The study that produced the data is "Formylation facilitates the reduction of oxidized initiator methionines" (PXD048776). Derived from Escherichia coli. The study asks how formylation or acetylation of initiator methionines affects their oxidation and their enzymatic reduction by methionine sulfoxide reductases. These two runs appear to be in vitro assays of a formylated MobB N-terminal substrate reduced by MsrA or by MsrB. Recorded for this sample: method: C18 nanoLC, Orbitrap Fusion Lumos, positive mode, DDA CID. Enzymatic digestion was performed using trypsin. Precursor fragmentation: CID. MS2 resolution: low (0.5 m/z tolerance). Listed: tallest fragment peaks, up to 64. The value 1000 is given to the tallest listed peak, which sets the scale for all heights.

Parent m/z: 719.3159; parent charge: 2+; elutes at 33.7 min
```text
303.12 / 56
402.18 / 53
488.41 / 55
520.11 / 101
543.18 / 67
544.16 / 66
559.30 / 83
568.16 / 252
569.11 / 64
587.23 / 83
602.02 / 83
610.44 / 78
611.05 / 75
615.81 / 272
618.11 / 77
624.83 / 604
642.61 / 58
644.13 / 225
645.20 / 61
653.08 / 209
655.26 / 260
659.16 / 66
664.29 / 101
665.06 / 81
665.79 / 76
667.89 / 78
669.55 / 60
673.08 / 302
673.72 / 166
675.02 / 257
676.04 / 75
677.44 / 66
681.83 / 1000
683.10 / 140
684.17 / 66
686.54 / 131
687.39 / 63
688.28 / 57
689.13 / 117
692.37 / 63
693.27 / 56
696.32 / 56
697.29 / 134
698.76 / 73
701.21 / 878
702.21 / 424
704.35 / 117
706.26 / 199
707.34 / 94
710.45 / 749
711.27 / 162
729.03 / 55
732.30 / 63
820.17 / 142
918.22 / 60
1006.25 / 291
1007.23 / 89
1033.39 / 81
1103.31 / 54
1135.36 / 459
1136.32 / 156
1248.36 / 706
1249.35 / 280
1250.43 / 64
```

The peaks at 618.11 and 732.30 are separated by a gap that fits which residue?
They sit 114.19 apart, and that matches asparagine (N) (residue mass 114.04).

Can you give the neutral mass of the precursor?
Taking the proton mass 1.00728 off the m/z and then multiplying by 2 gives 1436.617 Da.

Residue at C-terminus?
Glycine (G)

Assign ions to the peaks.
303.12: y3
520.11: b4
543.18: y5-H2O
568.16: b10(2+)
618.11: y6
624.83: b11(2+)
681.83: b12(2+)
689.13: b6-NH3
706.26: b6
707.34: b6 13C
710.45: parent-H2O(2+)
732.30: y7
820.17: b7
918.22: y9
1006.25: b9
1007.23: b9 13C
1033.39: y10
1135.36: b10
1136.32: b10 13C
1248.36: b11
1249.35: b11 13C

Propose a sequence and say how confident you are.
RFTDGENGEEING
Confidence: almost certain

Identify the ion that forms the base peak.
m/z 681.83 = b12(2+); the first 12 residues (RFTDGENGEEIN), charge 2+.

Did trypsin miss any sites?
1 missed, following R1.

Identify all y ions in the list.
y3, y6, y7, y9 and y10.